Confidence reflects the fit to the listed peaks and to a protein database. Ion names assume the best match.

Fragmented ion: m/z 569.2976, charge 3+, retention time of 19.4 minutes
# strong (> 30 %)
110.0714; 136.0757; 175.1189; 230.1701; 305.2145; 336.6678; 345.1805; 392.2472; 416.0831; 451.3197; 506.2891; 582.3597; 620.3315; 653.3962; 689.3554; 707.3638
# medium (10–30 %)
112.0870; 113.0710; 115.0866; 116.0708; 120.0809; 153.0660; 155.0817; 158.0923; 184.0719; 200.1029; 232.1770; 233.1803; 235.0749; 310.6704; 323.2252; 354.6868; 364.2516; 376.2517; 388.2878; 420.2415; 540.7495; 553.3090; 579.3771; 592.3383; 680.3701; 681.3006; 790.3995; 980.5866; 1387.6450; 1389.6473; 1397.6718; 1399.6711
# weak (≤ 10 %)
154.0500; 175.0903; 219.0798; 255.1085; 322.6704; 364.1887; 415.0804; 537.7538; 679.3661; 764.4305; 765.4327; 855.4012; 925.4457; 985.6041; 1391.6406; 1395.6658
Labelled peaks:
* 305.2145 = tag ion
* 364.2516 = a1
* 392.2472 = b1
* 451.3197 = y1
* 506.2891 = b2
* 582.3597 = y2
* 592.3383 = a3
* 620.3315 = b3
* 653.3962 = y3
* 679.3661 = a4
* 689.3554 = b4-H2O
* 707.3638 = b4
* 764.4305 = y4-NH3
* 790.3995 = b5-CH4SO
Plausible peptides:
1. [TMTpro]-SNNSM[Oxidation]AQAMK[TMTpro]	99%
Modifications: a TMTpro tag on the N-terminus, oxidation on M5 and a TMTpro tag on K10; Mass error: -4.4 ppm; Species: Homo sapiens; Observed mass: 1704.871 Da; Residues whose order the peaks leave open: M5-Q7

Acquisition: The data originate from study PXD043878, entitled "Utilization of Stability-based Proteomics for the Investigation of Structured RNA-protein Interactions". The sample was prepared from Homo sapiens. Experimental condition: strain: LNCaP; material: nuclear lysate. The protease here was trypsin. Mass spectrometer: Orbitrap Exploris 480. Fragmentation method: HCD.